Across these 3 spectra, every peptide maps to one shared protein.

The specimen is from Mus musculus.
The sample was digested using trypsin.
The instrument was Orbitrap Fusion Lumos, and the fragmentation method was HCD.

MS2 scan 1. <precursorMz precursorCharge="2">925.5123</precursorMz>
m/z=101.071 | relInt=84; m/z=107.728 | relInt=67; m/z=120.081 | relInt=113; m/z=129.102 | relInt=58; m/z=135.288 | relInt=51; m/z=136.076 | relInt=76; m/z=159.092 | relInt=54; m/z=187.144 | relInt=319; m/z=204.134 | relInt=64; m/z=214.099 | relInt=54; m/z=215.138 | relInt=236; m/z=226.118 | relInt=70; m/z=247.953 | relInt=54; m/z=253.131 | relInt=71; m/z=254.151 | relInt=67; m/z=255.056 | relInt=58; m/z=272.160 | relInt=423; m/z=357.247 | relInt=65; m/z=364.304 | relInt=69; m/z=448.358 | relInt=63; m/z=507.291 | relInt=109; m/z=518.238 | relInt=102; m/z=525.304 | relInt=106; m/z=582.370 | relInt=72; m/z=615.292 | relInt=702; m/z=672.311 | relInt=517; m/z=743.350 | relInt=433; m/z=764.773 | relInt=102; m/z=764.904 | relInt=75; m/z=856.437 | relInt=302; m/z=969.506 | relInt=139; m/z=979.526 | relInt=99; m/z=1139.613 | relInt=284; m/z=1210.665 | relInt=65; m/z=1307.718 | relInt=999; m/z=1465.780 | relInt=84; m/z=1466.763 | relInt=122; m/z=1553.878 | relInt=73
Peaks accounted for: y2 +GK = 204.134, y5 +PGC[Carbamidomethyl] = 518.238, y6 +P = 615.292, y7 +G = 672.311, y8 +A = 743.350, y9 +L = 856.437, y12 +GIL = 1139.613, y13 +A = 1210.665, y14 +P = 1307.718, y16 +GT = 1465.780, b2 +TL = 215.138, b3 +G = 272.160, y1-H2O = 129.102, b3-H2O = 254.151, b6-H2O = 525.304, a2 = 187.144, int(PAG) = 226.118
Top hit: TLGLGTPAGILLAGPPGC[Carbamidomethyl]GK
Est. probability: 99%
Other contenders: n/a

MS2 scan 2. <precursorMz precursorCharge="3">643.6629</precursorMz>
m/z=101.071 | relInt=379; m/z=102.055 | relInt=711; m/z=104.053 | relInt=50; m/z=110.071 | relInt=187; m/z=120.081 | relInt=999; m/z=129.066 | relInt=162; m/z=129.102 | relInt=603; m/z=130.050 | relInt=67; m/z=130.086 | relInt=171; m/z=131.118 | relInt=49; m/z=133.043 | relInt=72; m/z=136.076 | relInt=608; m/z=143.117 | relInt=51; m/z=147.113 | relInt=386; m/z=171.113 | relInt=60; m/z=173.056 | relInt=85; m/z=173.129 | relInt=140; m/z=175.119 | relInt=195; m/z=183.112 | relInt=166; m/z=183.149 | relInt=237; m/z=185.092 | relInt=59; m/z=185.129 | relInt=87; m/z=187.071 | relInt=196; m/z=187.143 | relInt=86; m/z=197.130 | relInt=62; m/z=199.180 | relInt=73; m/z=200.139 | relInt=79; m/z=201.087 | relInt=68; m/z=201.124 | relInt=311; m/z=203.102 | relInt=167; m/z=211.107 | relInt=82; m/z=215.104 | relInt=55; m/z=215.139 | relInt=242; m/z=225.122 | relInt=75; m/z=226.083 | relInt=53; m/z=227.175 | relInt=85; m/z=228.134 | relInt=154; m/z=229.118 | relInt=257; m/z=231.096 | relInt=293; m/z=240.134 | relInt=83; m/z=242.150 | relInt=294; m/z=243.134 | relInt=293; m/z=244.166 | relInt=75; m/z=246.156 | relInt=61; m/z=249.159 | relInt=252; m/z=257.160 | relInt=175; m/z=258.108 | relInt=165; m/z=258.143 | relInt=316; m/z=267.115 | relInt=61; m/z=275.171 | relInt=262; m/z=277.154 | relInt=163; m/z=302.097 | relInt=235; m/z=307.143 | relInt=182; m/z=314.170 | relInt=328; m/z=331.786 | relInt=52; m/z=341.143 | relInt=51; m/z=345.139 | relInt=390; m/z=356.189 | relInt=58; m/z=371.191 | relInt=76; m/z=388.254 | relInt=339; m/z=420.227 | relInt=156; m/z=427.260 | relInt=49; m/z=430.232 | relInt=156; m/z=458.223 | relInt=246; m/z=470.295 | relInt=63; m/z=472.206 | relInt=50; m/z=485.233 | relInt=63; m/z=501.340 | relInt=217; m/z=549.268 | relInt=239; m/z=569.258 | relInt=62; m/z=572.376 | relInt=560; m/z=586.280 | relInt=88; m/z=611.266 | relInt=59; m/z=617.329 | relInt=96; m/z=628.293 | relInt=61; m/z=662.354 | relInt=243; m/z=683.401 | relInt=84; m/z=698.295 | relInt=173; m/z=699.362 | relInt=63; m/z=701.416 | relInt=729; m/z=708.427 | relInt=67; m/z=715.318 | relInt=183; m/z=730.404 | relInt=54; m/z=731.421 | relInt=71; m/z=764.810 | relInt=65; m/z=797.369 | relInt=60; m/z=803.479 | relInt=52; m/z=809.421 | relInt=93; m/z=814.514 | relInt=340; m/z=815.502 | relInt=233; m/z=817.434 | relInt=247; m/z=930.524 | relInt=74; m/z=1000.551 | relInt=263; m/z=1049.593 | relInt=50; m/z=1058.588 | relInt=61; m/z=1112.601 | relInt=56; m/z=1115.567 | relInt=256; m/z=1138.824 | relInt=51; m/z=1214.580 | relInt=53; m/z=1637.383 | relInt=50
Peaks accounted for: y1 +K = 147.113, y2 +Q = 275.171, y3 +L = 388.254, y4 +L = 501.340, y5 +A = 572.376, y6 +E = 701.416, y9 +GEI = 1000.551, b2 +TE = 231.096, b3 +N = 345.139, b4 +L = 458.223, b5 +Q = 586.280, b6 +E = 715.318, y1-H2O = 129.102, y1-NH3 = 130.086, y2-H2O = 257.160, y2-NH3 = 258.143, y6-H2O = 683.401, b5-NH3 = 569.258, b6-NH3 = 698.295, b7-NH3 = 797.369, a2 = 203.102, int(DGE) = 302.097, int(IEA) = 314.170, int(NLQ) = 356.189, int(LQE) = 371.191, int(QEVD) = 472.206, int(ENLQ) = 485.233, Imm-Q = 101.071, Imm-E = 102.055
Top hit: TENLQEVDGEIEALLQK
Est. probability: 99%
Other contenders: n/a

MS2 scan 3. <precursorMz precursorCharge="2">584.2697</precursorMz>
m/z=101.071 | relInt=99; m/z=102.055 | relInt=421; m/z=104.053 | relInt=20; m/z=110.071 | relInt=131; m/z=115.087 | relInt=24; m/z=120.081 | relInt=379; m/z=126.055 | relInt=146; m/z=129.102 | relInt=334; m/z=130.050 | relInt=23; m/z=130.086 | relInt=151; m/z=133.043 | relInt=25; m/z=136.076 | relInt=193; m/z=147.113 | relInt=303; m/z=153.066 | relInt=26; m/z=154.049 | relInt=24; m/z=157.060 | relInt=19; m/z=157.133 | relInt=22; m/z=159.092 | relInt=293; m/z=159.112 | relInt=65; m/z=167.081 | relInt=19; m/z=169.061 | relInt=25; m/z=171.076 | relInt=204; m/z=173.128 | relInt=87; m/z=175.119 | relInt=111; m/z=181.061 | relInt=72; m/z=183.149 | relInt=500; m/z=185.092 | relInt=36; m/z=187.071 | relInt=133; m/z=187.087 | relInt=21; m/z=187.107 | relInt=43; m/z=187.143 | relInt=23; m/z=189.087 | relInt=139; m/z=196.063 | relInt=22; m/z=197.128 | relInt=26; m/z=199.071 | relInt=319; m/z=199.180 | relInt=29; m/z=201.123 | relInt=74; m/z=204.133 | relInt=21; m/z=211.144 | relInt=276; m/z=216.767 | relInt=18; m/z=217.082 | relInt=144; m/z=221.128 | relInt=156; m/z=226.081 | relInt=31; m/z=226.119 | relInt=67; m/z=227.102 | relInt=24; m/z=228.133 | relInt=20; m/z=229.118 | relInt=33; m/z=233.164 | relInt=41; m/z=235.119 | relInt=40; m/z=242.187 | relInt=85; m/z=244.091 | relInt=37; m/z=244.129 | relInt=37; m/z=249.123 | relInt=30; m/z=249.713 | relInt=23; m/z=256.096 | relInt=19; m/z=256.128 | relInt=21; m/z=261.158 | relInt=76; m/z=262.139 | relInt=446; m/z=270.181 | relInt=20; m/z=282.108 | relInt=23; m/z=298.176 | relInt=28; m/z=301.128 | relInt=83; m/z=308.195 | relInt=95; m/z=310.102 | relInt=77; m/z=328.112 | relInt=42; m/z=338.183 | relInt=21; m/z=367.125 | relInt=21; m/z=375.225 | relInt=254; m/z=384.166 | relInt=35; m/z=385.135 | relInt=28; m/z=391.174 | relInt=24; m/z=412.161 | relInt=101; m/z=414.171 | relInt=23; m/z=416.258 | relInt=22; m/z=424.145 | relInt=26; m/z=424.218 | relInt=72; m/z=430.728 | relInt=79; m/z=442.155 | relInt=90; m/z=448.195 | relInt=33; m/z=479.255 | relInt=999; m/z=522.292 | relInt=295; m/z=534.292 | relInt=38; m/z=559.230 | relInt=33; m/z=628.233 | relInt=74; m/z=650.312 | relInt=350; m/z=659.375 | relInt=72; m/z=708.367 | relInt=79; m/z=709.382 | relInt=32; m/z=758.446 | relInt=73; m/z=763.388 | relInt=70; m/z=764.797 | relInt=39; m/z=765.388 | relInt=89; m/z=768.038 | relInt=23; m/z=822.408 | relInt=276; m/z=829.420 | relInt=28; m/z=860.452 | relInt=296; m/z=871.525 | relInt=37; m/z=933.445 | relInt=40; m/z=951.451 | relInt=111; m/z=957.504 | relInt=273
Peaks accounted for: y1 +K = 147.113, y2 +D = 262.139, y3 +I = 375.225, y4 +F = 522.292, y5 +W = 708.367, y6 +G = 765.388, y7 +G = 822.408, y8 +E = 951.451, b2 +ES = 217.082, y1-H2O = 129.102, y1-NH3 = 130.086, y2-H2O = 244.129, y8-H2O = 933.445, b2-H2O = 199.071, b3-H2O = 328.112, b4-H2O = 385.135, b5-H2O = 442.155, b6-H2O = 628.233, a1 = 102.055, a2 = 189.087, int(EGG-H2O) = 226.081, int(EGG) = 244.091, int(GGW) = 301.128, int(GWF) = 391.174, int(GGWF) = 448.195, Imm-F = 120.081, Imm-W = 159.092
Top hit: ESEGGWFIDK
Est. probability: 99%
Other contenders: n/a

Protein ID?
Nuclear valosin-containing protein-like (Nvl, Q9DBY8).

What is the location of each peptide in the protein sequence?
ESEGGWFIDK (167-176), TENLQEVDGEIEALLQK (231-247), TLGLGTPAGILLAGPPGCGK (608-627).

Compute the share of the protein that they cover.
They cover 47 of 855 residues (5%).